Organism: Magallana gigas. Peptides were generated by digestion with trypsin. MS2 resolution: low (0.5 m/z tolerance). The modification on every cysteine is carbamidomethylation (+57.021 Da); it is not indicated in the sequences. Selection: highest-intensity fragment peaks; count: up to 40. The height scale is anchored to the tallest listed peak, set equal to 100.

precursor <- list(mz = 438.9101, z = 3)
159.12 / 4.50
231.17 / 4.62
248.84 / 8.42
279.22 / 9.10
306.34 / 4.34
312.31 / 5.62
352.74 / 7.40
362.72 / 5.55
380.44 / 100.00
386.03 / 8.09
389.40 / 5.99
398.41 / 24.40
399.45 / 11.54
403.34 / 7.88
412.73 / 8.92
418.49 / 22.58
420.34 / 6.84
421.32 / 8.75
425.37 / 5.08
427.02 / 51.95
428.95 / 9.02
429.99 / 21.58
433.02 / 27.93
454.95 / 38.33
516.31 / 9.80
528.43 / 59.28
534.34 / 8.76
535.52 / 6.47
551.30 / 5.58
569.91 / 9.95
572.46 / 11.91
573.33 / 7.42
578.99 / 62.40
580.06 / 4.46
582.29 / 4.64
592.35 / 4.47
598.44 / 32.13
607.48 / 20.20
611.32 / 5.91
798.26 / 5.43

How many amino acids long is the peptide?
Residue count: 12.

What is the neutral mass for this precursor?
1313.708 Da, found by subtracting 1.00728 from the m/z and multiplying the difference by 3.

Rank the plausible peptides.
TGTFIALDALHR
Assignment confidence: very high, 99%
Next best: none in contention

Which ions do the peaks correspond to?
* 578.99 = y(10)^2
* 528.43 = y(9)^2
* 454.95 = y(8)^2
* 598.44 = y(11)-H2O^2
* 433.02 = precursor-H2O^3
* 398.41 = y(7)^2
* 607.48 = y(11)^2
* 569.91 = y(10)-H2O^2
* 248.84 = y(4)^2
* 611.32 = y(5)
* 312.31 = y(2)
* 362.72 = y(6)^2
* 425.37 = y(3)
* 159.12 = b(2)
* 306.34 = y(5)^2

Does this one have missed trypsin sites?
There are none.